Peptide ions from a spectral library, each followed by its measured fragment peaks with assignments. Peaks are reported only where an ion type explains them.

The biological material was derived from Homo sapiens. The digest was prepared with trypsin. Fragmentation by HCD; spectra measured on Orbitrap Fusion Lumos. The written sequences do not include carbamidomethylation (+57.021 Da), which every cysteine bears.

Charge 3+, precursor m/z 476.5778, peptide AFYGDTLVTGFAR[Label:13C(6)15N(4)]
* 120.080: 28% "Imm-F"
* 136.075: 19% "Imm-Y"
* 159.077: 4% "int. TG"
* 173.128: 3% "int. VT-28"
* 185.127: 13% "y1"
* 191.117: 25% "a2"
* 193.096: 4% "int. YG-28"
* 201.123: 4% "int. VT"
* 215.139: 5% "int. TL"
* 219.112: 8% "b2"
* 221.092: 4% "int. YG"
* 256.093: 3% "int. GDT-18"
* 256.164: 4% "y2"
* 274.101: 6% "int. GDT"
* 281.154: 6% "y5^2"
* 321.686: 3% "y6-18^2"
* 336.117: 8% "int. YGD"
* 403.233: 14% "y3"
* 437.169: 7% "int. YGDT"
* 460.255: 48% "y4"
* 561.303: 100% "y5"
* 642.355: 9% "y6-18"
* 655.276: 8% "b6"
* 660.372: 39% "y6"
* 750.349: 7% "b7-18"
* 773.447: 6% "y7"
* 989.517: 4% "y9"
* 1046.551: 4% "y10"
Match confidence: almost certain, 99%

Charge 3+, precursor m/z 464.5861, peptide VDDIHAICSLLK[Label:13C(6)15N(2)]
* 110.071: 41% "Imm-H"
* 137.116: 23% "y1-18"
* 155.126: 45% "y1"
* 173.128: 8% "int. SL-28"
* 185.127: 7% "int. AI"
* 187.107: 18% "a2"
* 201.123: 13% "int. SL"
* 209.103: 12% "int. HA"
* 215.102: 17% "b2"
* 231.061: 8% "int. DD"
* 251.149: 10% "int. IH"
* 268.211: 29% "y2"
* 322.188: 12% "int. IHA"
* 343.145: 5% "int. ICS-18"
* 361.153: 8% "int. ICS"
* 366.176: 8% "int. DIH"
* 381.293: 6% "y3"
* 468.327: 11% "y4"
* 475.274: 96% "y8^2"
* 481.205: 31% "int. DDIH"
* 531.816: 25% "y9^2"
* 589.331: 17% "y10^2"
* 628.360: 31% "y5"
* 637.835: 7% "y11-18^2"
* 638.334: 8% "y11-17^2"
* 646.844: 67% "y11^2"
* 651.306: 6% "b6"
* 741.442: 43% "y6"
* 812.481: 100% "y7"
* 949.540: 46% "y8"
Match confidence: almost certain, 99%

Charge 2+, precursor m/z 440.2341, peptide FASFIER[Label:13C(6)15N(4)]
* 120.081: 100% "Imm-F"
* 185.127: 20% "y1"
* 191.118: 35% "a2"
* 207.113: 8% "int. SF-28"
* 219.113: 13% "b2"
* 235.107: 5% "int. SF"
* 314.170: 5% "y2"
* 427.255: 13% "y3"
* 574.323: 15% "y4"
* 643.341: 4% "y5-18"
* 661.357: 77% "y5"
* 714.381: 6% "y6-18"
* 732.394: 38% "y6"
Match confidence: almost certain, 99%

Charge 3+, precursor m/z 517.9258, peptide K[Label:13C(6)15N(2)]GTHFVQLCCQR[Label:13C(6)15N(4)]
* 110.072: 17% "Imm-H"
* 120.081: 36% "Imm-F"
* 133.043: 8% "Imm-C(cam)"
* 185.128: 12% "y1"
* 290.162: 17% "b5^2"
* 296.136: 7% "int. GTH"
* 313.188: 8% "y2"
* 317.129: 9% "y4^2"
* 339.697: 14% "b6^2"
* 395.213: 18% "b7-17^2"
* 403.725: 24% "b7^2"
* 473.219: 36% "y3"
* 512.258: 6% "parent-17^3"
* 579.316: 27% "b5"
* 633.250: 100% "y4"
* 650.387: 8% "a6"
* 678.385: 26% "b6"
* 746.335: 85% "y5"
* 806.440: 18% "b7"
* 857.368: 37% "y6-17"
* 874.393: 67% "y6"
* 973.464: 15% "y7"
* 1120.528: 8% "y8"
Match confidence: almost certain, 99%